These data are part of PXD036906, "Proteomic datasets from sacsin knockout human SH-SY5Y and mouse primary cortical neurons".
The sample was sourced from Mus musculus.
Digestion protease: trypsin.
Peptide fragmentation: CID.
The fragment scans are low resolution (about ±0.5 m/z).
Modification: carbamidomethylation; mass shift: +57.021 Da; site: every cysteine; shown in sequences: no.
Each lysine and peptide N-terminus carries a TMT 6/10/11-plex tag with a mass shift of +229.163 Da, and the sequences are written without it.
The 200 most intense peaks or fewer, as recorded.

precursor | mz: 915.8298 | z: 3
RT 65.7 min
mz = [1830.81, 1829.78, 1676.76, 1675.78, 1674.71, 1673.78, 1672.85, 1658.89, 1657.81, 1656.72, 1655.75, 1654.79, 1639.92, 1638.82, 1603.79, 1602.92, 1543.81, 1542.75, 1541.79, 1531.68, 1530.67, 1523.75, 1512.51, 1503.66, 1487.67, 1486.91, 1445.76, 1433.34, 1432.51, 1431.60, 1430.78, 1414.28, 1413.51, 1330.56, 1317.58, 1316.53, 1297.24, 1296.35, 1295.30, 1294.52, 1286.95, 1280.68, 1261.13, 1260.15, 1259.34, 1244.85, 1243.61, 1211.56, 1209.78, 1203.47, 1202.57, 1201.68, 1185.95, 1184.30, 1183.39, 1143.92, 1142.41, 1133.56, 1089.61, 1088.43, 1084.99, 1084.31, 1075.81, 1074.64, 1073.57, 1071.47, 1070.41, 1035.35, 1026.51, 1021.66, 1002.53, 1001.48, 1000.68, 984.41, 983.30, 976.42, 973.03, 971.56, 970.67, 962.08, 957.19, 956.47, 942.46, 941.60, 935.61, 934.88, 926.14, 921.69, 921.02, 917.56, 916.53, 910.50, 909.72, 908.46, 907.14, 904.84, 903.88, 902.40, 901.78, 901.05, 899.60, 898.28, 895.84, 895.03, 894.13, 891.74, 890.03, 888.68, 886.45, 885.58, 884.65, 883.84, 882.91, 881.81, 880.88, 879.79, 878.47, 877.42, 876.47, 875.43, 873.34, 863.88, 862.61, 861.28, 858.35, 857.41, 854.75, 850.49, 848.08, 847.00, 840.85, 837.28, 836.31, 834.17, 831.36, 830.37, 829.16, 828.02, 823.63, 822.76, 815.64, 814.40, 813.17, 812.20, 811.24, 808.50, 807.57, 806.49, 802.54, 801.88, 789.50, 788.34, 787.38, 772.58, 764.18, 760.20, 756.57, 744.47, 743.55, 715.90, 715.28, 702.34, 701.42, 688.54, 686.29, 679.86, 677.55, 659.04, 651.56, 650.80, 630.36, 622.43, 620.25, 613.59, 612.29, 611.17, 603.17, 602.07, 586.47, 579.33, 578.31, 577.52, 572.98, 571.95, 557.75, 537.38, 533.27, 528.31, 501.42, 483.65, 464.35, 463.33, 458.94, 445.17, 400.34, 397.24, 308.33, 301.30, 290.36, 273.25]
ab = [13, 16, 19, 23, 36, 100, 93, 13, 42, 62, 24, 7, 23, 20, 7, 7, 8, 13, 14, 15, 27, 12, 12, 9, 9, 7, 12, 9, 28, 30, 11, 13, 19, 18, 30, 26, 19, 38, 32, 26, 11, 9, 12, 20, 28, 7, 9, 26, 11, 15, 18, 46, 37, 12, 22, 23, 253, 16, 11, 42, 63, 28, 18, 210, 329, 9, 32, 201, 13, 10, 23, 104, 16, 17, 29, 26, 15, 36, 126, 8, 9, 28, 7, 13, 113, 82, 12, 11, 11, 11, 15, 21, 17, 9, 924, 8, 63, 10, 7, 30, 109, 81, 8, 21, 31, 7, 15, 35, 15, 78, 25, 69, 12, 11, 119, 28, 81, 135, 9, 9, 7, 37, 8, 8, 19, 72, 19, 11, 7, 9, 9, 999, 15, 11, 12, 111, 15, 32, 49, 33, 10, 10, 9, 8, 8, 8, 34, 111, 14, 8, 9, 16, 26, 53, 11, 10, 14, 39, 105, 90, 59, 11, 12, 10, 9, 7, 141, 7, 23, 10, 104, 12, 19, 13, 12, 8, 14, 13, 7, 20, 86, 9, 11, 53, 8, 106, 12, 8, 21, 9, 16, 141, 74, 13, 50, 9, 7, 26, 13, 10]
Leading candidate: VKTEPETGEGGEPVAEVDSK (99%)
Molecular formula: C110[13C]12H200N25[15N]3O42
Explained intensity: 58%
Bonds covered: 13 of 19
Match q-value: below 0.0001
Taxon: Mus musculus
Measured neutral mass: 2744.468 Da
Order taken from the database: V1-T3, P5-E6, T7-E9, S19-K20
Identified fragments:
mz,ion
301.30,a1
458.94,b4++
463.33,y2
464.35,y2 iso1
537.38,y8++
571.95,b6++
578.31,y3
579.33,y3 iso1
630.36,y10++
677.55,y4
715.90,b9++
772.58,b11++
787.38,b3
788.34,b3 iso1
806.49,y5
807.57,y5 iso1
837.28,b12++
877.42,y6
878.47,y6 iso1
885.58,b13++
899.60,b4-NH3
907.14,y16-NH3++
934.88,b14++
970.67,b15++
976.42,y7
1035.35,b16++
1073.57,y8
1074.64,y8 iso1
1142.41,b18++
1316.53,y11
1672.85,b12
1673.78,b12 iso1